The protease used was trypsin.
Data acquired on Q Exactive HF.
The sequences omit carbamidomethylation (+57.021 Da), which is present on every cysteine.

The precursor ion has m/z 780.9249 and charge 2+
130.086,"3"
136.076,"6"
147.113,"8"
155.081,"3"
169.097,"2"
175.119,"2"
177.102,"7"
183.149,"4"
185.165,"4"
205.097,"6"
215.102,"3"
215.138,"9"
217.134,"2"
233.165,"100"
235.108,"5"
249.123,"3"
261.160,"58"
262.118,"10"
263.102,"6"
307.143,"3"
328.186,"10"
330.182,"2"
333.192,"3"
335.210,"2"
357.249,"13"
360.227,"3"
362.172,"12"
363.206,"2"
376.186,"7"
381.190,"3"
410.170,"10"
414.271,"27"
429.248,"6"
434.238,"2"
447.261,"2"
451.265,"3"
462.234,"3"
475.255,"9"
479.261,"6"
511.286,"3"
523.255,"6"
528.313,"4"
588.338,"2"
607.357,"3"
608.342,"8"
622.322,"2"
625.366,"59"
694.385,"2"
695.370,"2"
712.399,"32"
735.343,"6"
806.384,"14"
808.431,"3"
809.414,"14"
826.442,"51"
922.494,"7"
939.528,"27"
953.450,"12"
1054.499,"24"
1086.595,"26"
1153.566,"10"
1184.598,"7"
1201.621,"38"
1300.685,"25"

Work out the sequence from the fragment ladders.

The precursor ion (m/z 780.9249, charge 2+) has a neutral mass of 1559.835 Da.

Take water plus a proton (19.018) as the start and read the y series from the C-terminus:
y1 147.113: +128.095 = K
y3 357.249: +210.136 = maybe L/I + P; order not shown
y4 414.271: +57.022 = G
y5 528.313: +114.042 = N
y6 625.366: +97.053 = P
y7 712.399: +87.033 = S
y8 826.442: +114.043 = N
y9 939.528: +113.086 = L/I
y10 1086.595: +147.067 = F
y11 1201.621: +115.026 = D
y12 1300.685: +99.064 = V
From: last y ion; to: whole peptide (MH+); difference: 260.16 = maybe F + L/I; order not shown

Beginning at a proton (1.007), read the b ions from the N-terminus:
b2 261.160: +260.153 = maybe F + L/I; order not shown
b3 360.227: +99.067 = V
b4 475.255: +115.028 = D
b5 622.322: +147.067 = F

Partial sequence: [gap 260.153]VDFLNSPNG[gap 210.136]K. L stands for leucine or isoleucine, which have the same mass.

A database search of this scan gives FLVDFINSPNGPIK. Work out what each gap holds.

FL weighs 260.152, for the gap of 260.153.
PI weighs 210.137, for the gap of 210.136.
The peptide's calculated mass is 1559.835 Da.

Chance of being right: 99%
Matched peaks: 233.165 a2 | 625.366 y6 | 261.160 b2 | 826.442 y8 | 1201.621 y11 | 712.399 y7 | 414.271 y4 | 939.528 y9 | 1086.595 y10 | 1300.685 y12 | 809.414 y8-NH3 | 357.249 y3 | 362.172 int VDF | 328.186 int LVD | 475.255 b4 | 608.342 y6-NH3 | 147.113 y1 | 1184.598 y11-NH3 | 922.494 y9-NH3 | 376.186 int DFI | 263.102 int DF | 479.261 int PNGPI | 235.108 int DF-CO | 528.313 y5 | 215.102 int VD | 130.086 y1-NH3 | 462.234 int FINS | 511.286 y5-NH3 | 155.081 int GP | 808.431 y8-H2O | 360.227 b3 | 695.370 y7-NH3 | 694.385 y7-H2O | 447.261 a4 | 622.322 b5